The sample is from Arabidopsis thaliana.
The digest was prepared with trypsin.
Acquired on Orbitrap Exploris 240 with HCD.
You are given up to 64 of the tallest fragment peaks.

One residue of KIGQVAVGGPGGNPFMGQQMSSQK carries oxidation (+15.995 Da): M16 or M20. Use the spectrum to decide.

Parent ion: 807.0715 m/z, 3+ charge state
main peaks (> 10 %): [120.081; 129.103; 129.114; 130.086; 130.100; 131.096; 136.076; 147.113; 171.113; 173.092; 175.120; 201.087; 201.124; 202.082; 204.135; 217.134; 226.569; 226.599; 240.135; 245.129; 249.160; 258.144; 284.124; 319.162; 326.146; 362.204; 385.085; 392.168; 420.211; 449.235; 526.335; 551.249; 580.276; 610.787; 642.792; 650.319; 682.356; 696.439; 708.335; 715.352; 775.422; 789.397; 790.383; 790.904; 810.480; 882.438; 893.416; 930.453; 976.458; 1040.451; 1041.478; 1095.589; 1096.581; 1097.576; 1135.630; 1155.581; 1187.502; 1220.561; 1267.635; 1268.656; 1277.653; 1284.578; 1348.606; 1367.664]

Modification at M16 explains y5 at 580.276, y6 at 708.335 and y8 at 893.416; modification at M20 does not. The answer is M16, corresponding to KIGQVAVGGPGGNPFM[Oxidation]GQQMSSQK.

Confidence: 0.99
Ion assignments:
| m/z | ion |
|---|---|
| 120.081 | imm(F) |
| 129.103 | y1-H2O |
| 130.086 | y1-NH3 |
| 147.113 | y1 |
| 173.092 | y3-NH3^2 |
| 258.144 | y2-NH3 |
| 326.146 | PGGN internal |
| 362.204 | y3 |
| 449.235 | y4 |
| 526.335 | b5 |
| 580.276 | y5 |
| 610.787 | y11-CH4SO^2 |
| 642.792 | y11^2 |
| 696.439 | b7 |
| 708.335 | y6 |
| 810.480 | b9 |
| 893.416 | y8 |
| 976.458 | y9-CH4SO |
| 1040.451 | y9 |
| 1135.630 | b13 |
| 1284.578 | y11 |